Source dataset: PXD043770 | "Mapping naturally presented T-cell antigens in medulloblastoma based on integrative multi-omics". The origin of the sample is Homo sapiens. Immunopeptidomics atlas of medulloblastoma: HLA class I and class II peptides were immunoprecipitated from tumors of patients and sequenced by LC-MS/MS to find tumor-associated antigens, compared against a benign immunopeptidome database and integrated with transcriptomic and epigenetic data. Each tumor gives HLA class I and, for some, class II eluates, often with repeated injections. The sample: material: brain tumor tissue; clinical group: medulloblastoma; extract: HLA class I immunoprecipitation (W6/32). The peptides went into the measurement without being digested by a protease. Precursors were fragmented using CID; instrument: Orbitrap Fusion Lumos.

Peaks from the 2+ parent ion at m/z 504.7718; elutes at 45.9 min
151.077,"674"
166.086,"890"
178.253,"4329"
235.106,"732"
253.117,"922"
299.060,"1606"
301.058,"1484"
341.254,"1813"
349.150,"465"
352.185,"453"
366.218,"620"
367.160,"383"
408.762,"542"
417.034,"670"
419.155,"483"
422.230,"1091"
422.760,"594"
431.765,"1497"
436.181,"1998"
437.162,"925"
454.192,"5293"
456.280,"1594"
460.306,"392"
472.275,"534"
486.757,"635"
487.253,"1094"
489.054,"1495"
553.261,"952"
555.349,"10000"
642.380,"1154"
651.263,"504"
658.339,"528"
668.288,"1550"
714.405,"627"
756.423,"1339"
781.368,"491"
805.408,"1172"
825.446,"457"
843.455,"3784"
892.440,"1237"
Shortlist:
#1 KVLDVSNSF	0.99
Elemental formula: C45H73N11O15
Calculated monoisotopic mass: 1007.5288 Da
Precursor error: +0.3 ppm
Share of listed intensity explained: 64%
Backbone bonds with an ion: 7 of 8
Protein's organism: Homo sapiens
Order not shown by the fragments: K1-V2
Interpreted peaks:
y1: 166.086
y2: 253.117
y3: 367.160
y4: 454.192
y5: 553.261
y6: 668.288
y7: 781.368
b3: 341.254
b4: 456.280
b5: 555.349
b6: 642.380
b7: 756.423
b8: 843.455
b8²⁺: 422.230
y2-H2O: 235.106
y3-H2O: 349.150
y4-H2O: 436.181
y4-NH3: 437.162
y6-NH3: 651.263
b8-H2O: 825.446